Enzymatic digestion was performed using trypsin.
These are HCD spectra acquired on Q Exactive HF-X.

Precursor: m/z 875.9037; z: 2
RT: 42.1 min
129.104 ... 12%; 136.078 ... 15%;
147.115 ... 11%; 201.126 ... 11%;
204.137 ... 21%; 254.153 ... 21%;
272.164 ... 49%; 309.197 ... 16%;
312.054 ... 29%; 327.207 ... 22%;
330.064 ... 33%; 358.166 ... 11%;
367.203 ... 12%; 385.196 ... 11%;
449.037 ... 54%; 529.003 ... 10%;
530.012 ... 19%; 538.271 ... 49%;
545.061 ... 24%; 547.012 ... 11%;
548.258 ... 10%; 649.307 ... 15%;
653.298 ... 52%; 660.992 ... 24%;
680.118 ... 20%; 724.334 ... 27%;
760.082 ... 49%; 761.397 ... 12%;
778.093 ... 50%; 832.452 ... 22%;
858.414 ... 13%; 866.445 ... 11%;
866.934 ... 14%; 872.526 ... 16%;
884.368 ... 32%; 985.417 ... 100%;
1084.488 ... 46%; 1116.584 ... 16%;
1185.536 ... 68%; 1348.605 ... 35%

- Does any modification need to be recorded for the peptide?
  Yes (carbamidomethylation on C9 and deamidation on N11).

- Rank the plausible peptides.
    LGTMYTVTC[Carbamidomethyl]AN[Deamidated]GNYGK	98%

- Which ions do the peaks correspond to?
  [(129.104, "y1-H2O"), (136.078, "Imm-Y"), (147.115, "y1"), (201.126, "int. TV"), (204.137, "y2"), (254.153, "b3-H2O"), (272.164, "b3"), (367.203, "y3"), (385.196, "b4-H2O"), (538.271, "y5"), (548.258, "b5-H2O"), (649.307, "b6-H2O"), (653.298, "y6"), (724.334, "y7"), (884.368, "y8"), (985.417, "y9"), (1084.488, "y10"), (1185.536, "y11"), (1348.605, "y12")]

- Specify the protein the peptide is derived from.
  DUF2479 domain-containing protein (CNY62_01450, A0A1D2KT36, Brochothrix thermosphacta), residues 321 to 336.

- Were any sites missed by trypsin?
  No site was missed.